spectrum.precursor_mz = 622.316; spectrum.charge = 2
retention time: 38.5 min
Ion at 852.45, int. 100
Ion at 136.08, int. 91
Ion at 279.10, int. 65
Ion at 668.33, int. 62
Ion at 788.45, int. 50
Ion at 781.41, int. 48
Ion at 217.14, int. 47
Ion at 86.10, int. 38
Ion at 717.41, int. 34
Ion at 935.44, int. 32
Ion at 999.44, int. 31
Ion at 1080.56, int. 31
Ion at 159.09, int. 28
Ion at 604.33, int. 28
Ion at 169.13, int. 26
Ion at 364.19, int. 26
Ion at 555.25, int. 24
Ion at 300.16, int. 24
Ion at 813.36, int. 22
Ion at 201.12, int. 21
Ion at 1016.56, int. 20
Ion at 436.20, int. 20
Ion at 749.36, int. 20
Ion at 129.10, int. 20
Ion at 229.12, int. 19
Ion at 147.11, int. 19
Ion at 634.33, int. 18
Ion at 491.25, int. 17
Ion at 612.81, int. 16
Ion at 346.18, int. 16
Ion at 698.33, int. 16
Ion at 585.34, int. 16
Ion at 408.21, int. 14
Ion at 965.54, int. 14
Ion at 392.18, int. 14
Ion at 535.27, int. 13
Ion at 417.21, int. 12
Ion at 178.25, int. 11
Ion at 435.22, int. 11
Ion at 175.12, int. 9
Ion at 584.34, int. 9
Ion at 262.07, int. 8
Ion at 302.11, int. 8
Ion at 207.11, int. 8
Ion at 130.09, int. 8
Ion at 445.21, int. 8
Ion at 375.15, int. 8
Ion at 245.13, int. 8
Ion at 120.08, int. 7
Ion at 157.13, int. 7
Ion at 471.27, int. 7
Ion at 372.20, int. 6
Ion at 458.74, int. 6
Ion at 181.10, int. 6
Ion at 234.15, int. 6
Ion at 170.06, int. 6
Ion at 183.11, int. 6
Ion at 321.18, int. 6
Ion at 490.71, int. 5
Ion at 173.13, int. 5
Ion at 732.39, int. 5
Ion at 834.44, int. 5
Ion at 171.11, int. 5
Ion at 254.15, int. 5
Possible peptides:
- YN(+0.98)LAIIM(+15.99)SSSK [0.98]
Modified residues: deamidation on N2 and oxidation on M7
Calculated monoisotopic mass: 1242.6166 Da
Matched intensity: 64%
Bond coverage: 10 of 10
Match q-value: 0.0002
Measured neutral mass: 1242.617 Da
Annotated peaks: 147.11 (y1), 234.15 (y2), 321.18 (y3), 408.21 (y4), 555.25 (y5), 668.33 (y6), 781.41 (y7), 852.45 (y8), 965.54 (y9), 1080.56 (y10), 279.10 (b2), 392.18 (b3), 129.10 (y1-H2O), 130.09 (y1-NH3), 491.25 (y5-CH4SO), 604.33 (y6-CH4SO), 717.41 (y7-CH4SO), 788.45 (y8-CH4SO), 834.44 (y8-H2O), 1016.56 (y10-CH4SO), 262.07 (b2-NH3), 375.15 (b3-NH3), 445.21 (b4-H2O), 364.19 (a3), 201.12 (int(N(+0.98)L-CO)), 229.12 (int(N(+0.98)L)), 300.16 (int(N(+0.98)LA)), 86.10 (immonium L/I), 136.08 (immonium Y)

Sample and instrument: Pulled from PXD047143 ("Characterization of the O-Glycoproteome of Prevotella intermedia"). Sample origin: Prevotella intermedia ATCC 25611 = DSM 20706. Sample conditions: strain: ATCC 25611. Digestion of the proteins employed trypsin. Instrument: Orbitrap Fusion Lumos.